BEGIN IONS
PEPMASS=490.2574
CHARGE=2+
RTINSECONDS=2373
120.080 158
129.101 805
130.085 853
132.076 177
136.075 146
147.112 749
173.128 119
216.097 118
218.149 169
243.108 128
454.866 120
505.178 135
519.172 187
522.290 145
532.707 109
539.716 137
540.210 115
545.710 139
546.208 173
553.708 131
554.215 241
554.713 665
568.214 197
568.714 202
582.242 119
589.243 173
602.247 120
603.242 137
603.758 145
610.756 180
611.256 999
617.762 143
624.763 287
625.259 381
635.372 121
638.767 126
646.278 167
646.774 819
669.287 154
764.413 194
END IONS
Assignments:
mz,ion
147.112,y1
522.290,y4
635.372,y5
764.413,y6
216.097,b2
129.101,y1-H2O
130.085,y1-NH3
120.080,imm. F
Call: TNEIDFLK
Chance of being right: 98%
Mass error: -2.0 ppm; Share of listed intensity explained: 30%; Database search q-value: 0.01; Residues the ladder does not order: T1-N2, D5-L7

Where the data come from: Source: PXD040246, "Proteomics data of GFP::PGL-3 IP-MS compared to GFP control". The biological source of the sample is Caenorhabditis elegans. Sample details: material: embryos; treatment: heat stress (26 °C); extract: GFP-Trap immunoprecipitation. The enzyme used for digestion was trypsin. The measurements used Orbitrap Exploris 480 as the mass spectrometer and HCD for fragmentation.